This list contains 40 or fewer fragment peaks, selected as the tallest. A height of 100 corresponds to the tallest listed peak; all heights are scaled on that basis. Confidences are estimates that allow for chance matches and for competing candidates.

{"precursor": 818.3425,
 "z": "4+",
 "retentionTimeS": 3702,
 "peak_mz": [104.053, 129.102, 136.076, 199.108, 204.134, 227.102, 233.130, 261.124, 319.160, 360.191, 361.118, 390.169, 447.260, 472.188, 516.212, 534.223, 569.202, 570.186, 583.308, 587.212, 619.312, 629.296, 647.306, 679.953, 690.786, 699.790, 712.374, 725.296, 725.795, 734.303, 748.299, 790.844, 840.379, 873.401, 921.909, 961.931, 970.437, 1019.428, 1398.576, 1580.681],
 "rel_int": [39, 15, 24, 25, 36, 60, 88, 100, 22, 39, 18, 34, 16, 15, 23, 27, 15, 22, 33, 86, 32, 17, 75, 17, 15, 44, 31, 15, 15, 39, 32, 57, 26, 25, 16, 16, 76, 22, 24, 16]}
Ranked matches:
1) M[Oxidation]LESGLPEMNDPYVLS[Phospho]PEDDDDHQKDGK | secure, 99%
Theoretical neutral mass: 3269.3418 Da; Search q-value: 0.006; Order taken from the database: M1-L2, S4-G5, P7-E8, M9-D11, P12-S16, P17-D22, H23-Q24, G27-K28
Marked peaks:
104.05	M immonium
129.10	y1-18
136.08	Y immonium
199.11	int(PE-28)
204.13	y2
227.10	int(PE)
233.13	a2
261.12	b2
319.16	y3
360.19	int(PYV)
361.12	int(MND)
390.17	b3
447.26	y4
472.19	int(PEMN)
516.21	b5-18
534.22	b5
583.31	b6-64
587.21	int(PEMND)
619.31	a6
629.30	b6-18
647.31	b6
679.95	y17^3
690.79	y12-18^2
699.79	y12^2
712.37	y6
734.30	y13-98^2
790.84	y14-98^2
840.38	y15-98^2
873.40	b8
921.91	y16-98^2
970.44	y17-98^2
1019.43	y17^2
1398.58	y12
1580.68	y14-98

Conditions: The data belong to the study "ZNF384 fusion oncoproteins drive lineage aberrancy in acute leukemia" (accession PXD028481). In terms of species, the sample is from Homo sapiens. Protein cleavage by trypsin. MS instrument: Q Exactive | fragmentation: HCD.